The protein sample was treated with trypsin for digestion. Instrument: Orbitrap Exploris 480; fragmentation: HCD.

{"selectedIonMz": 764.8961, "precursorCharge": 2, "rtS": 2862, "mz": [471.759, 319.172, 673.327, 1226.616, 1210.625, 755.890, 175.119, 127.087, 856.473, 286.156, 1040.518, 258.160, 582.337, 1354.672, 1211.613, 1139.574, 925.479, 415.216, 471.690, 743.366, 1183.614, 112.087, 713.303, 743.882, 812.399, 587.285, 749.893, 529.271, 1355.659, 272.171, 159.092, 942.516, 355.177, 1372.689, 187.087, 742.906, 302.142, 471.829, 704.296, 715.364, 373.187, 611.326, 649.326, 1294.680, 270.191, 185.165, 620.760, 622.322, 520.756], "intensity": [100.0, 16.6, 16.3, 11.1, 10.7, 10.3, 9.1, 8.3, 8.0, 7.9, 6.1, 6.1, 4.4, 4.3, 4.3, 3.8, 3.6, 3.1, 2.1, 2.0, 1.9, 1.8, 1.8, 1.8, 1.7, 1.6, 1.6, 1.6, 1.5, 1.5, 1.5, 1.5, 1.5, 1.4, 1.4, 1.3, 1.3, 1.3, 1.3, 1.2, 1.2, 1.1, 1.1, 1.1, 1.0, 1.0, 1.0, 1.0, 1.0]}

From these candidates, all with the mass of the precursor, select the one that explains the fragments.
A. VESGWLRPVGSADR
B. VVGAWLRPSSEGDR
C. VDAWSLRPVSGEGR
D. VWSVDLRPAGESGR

Answer: D (VWSVDLRPAGESGR). Matched b and y ions by option: 4 for A, 3 for B, 6 for C and 16 for D.

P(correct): 0.99
Peak assignments:
imm R-17: 112.09
imm W: 159.09
y1: 175.12
a2: 258.16
int. LR: 270.19
b2: 286.16
y3-17: 302.14
y3: 319.17
b3-18: 355.18
b3: 373.19
y8^2: 415.22
y9^2: 471.76
y10-17^2: 520.76
y10^2: 529.27
b5: 587.29
y12^2: 622.32
b12^2: 649.33
y7: 673.33
y13^2: 715.36
precursor-18^2: 755.89
y8-17: 812.40
b7: 856.47
y9-17: 925.48
y9: 942.52
y10-17: 1040.52
y11-17: 1139.57
b11: 1210.63
y12-17: 1226.62
b13: 1354.67